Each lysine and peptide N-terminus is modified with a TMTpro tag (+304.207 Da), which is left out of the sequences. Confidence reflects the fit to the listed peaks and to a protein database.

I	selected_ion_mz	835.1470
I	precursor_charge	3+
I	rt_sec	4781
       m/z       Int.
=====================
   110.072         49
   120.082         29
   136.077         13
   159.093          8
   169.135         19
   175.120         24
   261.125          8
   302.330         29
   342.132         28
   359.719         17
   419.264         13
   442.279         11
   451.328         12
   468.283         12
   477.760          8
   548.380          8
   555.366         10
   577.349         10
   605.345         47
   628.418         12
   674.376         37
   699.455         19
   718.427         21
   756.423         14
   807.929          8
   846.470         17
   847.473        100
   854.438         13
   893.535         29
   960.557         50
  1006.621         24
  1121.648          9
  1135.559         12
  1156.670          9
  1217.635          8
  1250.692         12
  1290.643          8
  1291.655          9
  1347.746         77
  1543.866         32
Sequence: NWIEIPVPEDIGHALVQIR (confident)
Mods: only the fixed ones | Theoretical neutral mass: 2502.3919 Da | Precursor error: +10.9 ppm | Matched intensity: 70% | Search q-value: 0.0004 | Source protein: Contactin-2 (Cntn2, Q61330) | Residues: 969-987 | Protein's organism: Mus musculus | Measured neutral mass: 2502.419 Da
Labelled peaks: 110.07 is imm(H), 159.09 is imm(W), 175.12 is y1, 342.13 is internal PED, 419.26 is b1, 577.35 is a2, 605.35 is b2, 628.42 is y5, 674.38 is y12^2+, 699.46 is y6, 718.43 is b3, 847.47 is b4, 893.54 is y8, 960.56 is b5, 1006.62 is y9, 1121.65 is y10, 1156.67 is b7, 1250.69 is y11, 1347.75 is y12, 1543.87 is y14

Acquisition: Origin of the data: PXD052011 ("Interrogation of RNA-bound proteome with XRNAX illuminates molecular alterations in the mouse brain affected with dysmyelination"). The material is from Mus musculus. Sample conditions: material: whole brain. Protease used: trypsin. The measurements used Q Exactive HF-X as the mass spectrometer and HCD for fragmentation.